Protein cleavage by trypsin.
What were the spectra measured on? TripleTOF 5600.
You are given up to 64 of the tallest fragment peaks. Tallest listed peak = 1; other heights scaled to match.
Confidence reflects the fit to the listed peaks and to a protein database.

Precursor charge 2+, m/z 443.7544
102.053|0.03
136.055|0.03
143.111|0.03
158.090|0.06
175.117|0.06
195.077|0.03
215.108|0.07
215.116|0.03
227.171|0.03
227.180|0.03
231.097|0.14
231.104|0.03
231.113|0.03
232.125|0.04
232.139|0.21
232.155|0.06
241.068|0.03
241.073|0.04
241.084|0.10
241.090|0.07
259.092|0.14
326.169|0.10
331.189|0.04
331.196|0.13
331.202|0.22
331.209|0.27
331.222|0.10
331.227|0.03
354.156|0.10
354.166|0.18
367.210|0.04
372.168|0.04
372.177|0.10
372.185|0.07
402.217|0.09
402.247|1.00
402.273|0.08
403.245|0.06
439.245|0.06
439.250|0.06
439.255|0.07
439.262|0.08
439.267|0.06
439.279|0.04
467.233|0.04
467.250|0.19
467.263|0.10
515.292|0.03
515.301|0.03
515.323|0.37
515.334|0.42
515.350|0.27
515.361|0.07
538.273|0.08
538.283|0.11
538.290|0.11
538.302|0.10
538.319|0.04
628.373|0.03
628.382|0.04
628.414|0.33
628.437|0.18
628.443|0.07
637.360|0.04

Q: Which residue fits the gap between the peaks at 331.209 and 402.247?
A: The observed gap, 71.038, agrees with the residue mass of alanine (A), 71.037.

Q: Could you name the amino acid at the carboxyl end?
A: Arginine (R)

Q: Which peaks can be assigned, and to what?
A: 158.090 = y1-NH3, 175.117 = y1, 215.116 = y2-NH3, 231.097 = a2, 232.139 = y2, 241.084 = b2-H2O, 259.092 = b2, 331.209 = y3, 354.166 = b3-H2O, 372.177 = b3, 402.247 = y4, 467.250 = b4-H2O, 515.334 = y5, 538.290 = b5-H2O, 628.414 = y6, 637.360 = b6-H2O

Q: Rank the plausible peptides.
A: EELLAVGR
Certainty: almost certain, 99%

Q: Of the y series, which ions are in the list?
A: y1, y2, y3, y4, y5 and y6.

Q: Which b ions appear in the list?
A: b2 and b3.